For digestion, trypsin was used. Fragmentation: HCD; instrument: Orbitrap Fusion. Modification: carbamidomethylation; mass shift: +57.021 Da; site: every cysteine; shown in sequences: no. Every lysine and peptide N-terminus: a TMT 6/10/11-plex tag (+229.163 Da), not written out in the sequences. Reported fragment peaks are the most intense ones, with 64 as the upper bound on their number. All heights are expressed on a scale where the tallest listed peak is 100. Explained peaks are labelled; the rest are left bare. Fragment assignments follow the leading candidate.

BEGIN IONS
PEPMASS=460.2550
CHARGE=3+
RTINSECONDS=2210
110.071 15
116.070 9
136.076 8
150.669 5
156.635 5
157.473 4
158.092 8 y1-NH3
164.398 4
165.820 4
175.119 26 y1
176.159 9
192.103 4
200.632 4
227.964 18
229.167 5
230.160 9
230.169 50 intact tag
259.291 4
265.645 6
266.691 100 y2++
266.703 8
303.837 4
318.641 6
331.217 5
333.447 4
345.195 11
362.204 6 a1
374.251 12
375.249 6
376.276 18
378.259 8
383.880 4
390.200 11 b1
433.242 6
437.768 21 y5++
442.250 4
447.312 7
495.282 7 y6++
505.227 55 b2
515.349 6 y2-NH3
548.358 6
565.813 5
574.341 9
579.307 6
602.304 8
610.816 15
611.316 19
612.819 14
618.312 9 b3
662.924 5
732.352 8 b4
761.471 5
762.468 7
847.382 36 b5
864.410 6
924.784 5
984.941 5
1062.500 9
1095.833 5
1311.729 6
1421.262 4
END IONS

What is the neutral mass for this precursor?
1377.743 Da. Working: subtract the proton mass 1.00728 from the m/z, then multiply by 3.

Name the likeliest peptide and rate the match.
CDLNDKR (very strong)

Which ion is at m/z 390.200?
The ion observed at m/z 390.200 is b1. It represents the first residue (C), charge 1+.

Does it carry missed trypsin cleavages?
Missed sites: 1, after K6.

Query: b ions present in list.
b1, b2, b3, b4 and b5.